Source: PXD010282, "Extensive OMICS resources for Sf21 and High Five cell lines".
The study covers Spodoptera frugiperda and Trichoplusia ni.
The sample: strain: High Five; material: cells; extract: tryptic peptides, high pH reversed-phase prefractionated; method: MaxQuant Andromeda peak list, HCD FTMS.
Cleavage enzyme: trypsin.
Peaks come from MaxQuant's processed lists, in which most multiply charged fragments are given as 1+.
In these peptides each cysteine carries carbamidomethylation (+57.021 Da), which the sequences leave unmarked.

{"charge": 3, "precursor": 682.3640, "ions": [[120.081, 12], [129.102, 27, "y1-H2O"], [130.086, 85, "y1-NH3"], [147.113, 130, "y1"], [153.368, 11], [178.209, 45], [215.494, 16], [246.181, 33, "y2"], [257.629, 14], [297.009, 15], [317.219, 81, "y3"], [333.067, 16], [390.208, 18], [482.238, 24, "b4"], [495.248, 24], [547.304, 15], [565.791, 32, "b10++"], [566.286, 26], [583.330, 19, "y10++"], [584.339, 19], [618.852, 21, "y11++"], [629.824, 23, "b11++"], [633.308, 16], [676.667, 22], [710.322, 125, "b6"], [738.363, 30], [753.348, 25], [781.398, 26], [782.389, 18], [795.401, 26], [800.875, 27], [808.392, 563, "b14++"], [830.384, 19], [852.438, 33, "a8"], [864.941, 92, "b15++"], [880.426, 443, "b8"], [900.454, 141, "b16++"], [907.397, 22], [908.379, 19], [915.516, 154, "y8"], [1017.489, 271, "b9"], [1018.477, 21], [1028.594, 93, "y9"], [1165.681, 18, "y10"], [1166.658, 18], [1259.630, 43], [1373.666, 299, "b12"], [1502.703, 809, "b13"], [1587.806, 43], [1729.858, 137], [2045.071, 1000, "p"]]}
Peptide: [-17.0265]-QRVDNNVAHLQDELIAVK [99%]
Elemental formula: C88H145N27O29
Monoisotopic mass: 2044.0702 Da
Bond coverage: 13 of 17
Residues whose order the peaks leave open: Q1-D4